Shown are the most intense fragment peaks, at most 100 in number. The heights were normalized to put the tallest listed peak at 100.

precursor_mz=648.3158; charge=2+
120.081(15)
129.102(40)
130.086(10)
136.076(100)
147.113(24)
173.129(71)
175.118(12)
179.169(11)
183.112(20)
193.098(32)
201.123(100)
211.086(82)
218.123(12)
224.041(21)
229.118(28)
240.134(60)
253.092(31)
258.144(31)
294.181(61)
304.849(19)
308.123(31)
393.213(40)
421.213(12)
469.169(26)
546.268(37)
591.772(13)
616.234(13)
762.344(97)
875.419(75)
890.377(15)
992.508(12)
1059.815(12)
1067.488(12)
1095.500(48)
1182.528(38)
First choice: LSGYISEHDFK
Reliability: high
Modifications: none
Monoisotopic mass: 1294.6194 Da
Mass error: -1.8 ppm
Explained intensity: 78%
Backbone bonds with an ion: 8 of 10
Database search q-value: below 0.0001
Species: Bacillus subtilis
Residues the ladder does not order: S6-E7, H8-D9
Annotation: 147.113 [y_1], 294.181 [y_2], 546.268 [y_4], 762.344 [y_6], 875.419 [y_7], 1095.500 [y_9], 1182.528 [y_10], 591.772 [y_10^2], 201.123 [b_2], 258.144 [b_3], 421.213 [b_4], 129.102 [y_1-18], 130.086 [y_1-17], 183.112 [b_2-18], 240.134 [b_3-18], 173.129 [a_2], 393.213 [a_4], 253.092 [HD internal], 308.123 [SGY internal], 469.169 [SEHD internal], 120.081 [imm(F)], 136.076 [imm(Y)]

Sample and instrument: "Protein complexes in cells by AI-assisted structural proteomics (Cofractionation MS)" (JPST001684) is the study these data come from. The biological material was derived from Bacillus subtilis subsp. subtilis str. 168. The protein sample was treated with trypsin for digestion. Instrument | Q Exactive.